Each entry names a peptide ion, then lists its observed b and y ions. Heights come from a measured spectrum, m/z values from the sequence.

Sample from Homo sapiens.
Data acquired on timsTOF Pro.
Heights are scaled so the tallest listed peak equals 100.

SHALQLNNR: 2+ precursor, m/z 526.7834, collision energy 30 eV
828.469,100(y7) 650.362,79(b6) 409.219,61(b4) 764.405,61(b7)
757.432,60(y6) 537.278,55(b5) 644.347,46(y5) 296.135,42(b3)
516.289,40(y4) 403.205,25(y3)

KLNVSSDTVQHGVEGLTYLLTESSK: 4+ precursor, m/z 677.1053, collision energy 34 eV
776.392,100(b15++) 748.896,59(y14++) 633.826,58(b12++) 372.698,54(b7++)
605.315,53(b11++) 1021.531,51(b19++) 542.330,50(b5) 744.389,49(b7)
832.934,47(b16++) 883.458,45(b17++) 1041.546,43(y9) 664.351,43(y6)
683.360,43(b13++) 747.881,43(b14++) 670.851,40(y12++) 845.436,35(b8)
940.499,28(y8) 450.219,27(y4) 964.989,27(b18++) 321.177,21(y3)
1072.563,20(b10) 551.267,10(y5) 1209.622,5(b11) 777.435,4(y7)

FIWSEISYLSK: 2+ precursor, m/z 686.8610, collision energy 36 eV
597.324,100(y5) 347.229,68(y3) 926.483,44(y8) 510.292,42(y4)
447.239,36(b3) 1112.562,28(y9) 710.408,26(y6) 839.451,26(y7)
1225.646,18(y10) 534.271,18(b4)

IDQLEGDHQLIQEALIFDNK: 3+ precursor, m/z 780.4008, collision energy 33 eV
749.419,100(y6) 935.471,91(y16++) 820.456,83(y7) 636.335,68(y5)
599.304,66(b5) 357.177,62(b3) 523.251,62(y4) 539.282,61(y9++)
470.261,59(b4) 908.976,58(b16++) 949.499,56(y8) 1056.042,54(y18++)
229.118,50(b2) 695.852,46(b12++) 261.156,41(y2) 1036.469,40(b9)
760.373,39(b13++) 852.434,39(b15++) 1262.638,38(b11) 518.738,37(b9++)
771.352,37(b7) 376.183,36(y3) 595.824,35(y10++) 1190.642,35(y10)
795.892,34(b14++) 575.280,31(b10++) 992.013,29(y17++) 631.822,28(b11++)
908.411,28(b8) 1077.557,27(y9) 784.925,26(y13++) 1113.556,25(y19++)
1703.860,19(b15) 1303.726,17(y11) 870.949,15(y15++) 1149.553,14(b10)
375.213,12(y6++)

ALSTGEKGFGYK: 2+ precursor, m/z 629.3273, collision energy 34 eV
885.446,100(y8) 1073.526,78(y10) 571.287,70(y5) 828.425,42(y7)
699.382,20(y6)

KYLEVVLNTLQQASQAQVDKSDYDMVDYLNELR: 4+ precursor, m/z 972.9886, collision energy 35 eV
404.222,100(y6++) 938.425,95(y15++) 576.790,92(y9++) 633.361,91(b5)
715.406,83(b12++) 288.203,77(y2) 732.429,75(b6) 1007.552,70(b18++)
651.377,69(b11++) 1129.113,60(b20++) 1369.188,59(b24++) 807.436,58(y6)
1195.052,58(y20++) 1294.600,56(y22++) 922.463,55(y7) 1021.531,47(y8)
750.925,45(b13++) 1358.630,43(y23++) 1151.536,40(y19++) 1152.572,40(y9)
1173.688,40(b10) 644.373,38(y5) 531.289,34(y4) 845.513,34(b7)
1230.571,28(y21++) 1087.507,26(y18++) 1060.604,24(b9) 893.989,13(b16++)

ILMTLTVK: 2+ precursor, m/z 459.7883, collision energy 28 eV
692.401,100(y6) 805.485,60(y7) 460.313,54(y4) 347.229,46(y3)
561.361,40(y5)

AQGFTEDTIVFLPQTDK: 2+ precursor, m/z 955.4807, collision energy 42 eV
491.246,100(y4) 588.299,97(y5) 963.442,92(b9) 1062.510,83(b10)
505.241,81(b5) 701.383,81(y6) 848.451,69(y7) 363.187,67(y3)
1405.721,49(y12) 947.520,47(y8) 749.310,45(b7) 1161.651,27(y10)
1209.579,24(b11)

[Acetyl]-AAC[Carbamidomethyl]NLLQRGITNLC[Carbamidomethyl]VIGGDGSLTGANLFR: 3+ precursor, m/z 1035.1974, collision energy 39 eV
677.848,100(b12++) 920.482,96(b16++) 1163.586,91(b22++) 1264.628,89(y13)
1377.712,87(y14) 1210.129,73(y23++) 982.997,72(y19++) 738.894,67(y15++)
1035.017,65(b19++) 1207.607,57(y12) 814.406,56(b14++) 620.827,53(b11++)
875.451,51(y17++) 620.352,46(y5) 863.940,46(b15++) 778.421,43(y7)
677.373,42(y6) 948.993,39(b17++) 1240.647,39(b11) 978.537,36(y9)
549.314,35(y4) 1035.558,33(y10) 891.505,32(y8) 1139.599,31(b10)
1354.690,28(b12) 1150.585,22(y11) 1627.804,15(b14) 689.360,7(y14++)